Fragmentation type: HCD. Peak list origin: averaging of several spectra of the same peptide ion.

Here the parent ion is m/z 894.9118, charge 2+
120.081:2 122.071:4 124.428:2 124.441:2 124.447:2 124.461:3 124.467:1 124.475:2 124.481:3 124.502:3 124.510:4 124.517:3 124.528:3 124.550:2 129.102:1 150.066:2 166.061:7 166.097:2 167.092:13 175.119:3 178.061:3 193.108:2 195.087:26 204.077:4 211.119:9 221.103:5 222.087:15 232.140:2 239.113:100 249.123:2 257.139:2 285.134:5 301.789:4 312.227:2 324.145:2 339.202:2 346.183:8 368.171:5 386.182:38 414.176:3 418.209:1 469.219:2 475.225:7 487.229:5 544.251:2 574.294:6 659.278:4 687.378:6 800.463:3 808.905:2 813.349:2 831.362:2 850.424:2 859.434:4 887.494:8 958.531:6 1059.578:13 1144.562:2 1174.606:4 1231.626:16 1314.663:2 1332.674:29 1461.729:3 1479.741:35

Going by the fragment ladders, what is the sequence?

The precursor's neutral mass is 1787.809 Da, given m/z 894.9118 and charge 2+.

y series | from C-terminus | start H2O + H+ (19.018):
y1 175.119: +156.101 = R
y2 232.140: +57.021 = G
y3 346.183: +114.043 = N
y4 475.225: +129.042 = E
y5 574.294: +99.069 = V
y6 687.378: +113.084 = L/I
y7 800.463: +113.085 = L/I
y8 887.494: +87.031 = S
y9 958.531: +71.037 = A
y10 1059.578: +101.047 = T
y11 1174.606: +115.028 = D
y12 1231.626: +57.020 = G
y13 1332.674: +101.048 = T
y14 1479.741: +147.067 = F
Remainder from the last y ion to MH+: 309.08 = a stretch of undetermined residues

So far the sequence reads (309.08 Da)FTGDTASLLVENGR, with masses in place of the unread parts. I and L are not distinguished.

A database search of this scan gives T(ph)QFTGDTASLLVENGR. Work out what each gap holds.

T(ph)Q weighs 309.073, for the gap of 309.08.
Peptide mass: 1787.809 Da (calculated).

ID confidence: secure
Peaks accounted for: y1 (175.119) | y2 (232.140) | y3 (346.183) | y4 (475.225) | y5 (574.294) | y6 (687.378) | y7 (800.463) | y8 (887.494) | y9 (958.531) | y10 (1059.578) | y11 (1174.606) | y12 (1231.626) | y13 (1332.674) | y14 (1479.741) | y13-H2O (1314.663) | y14-H2O (1461.729) | imm F (120.081)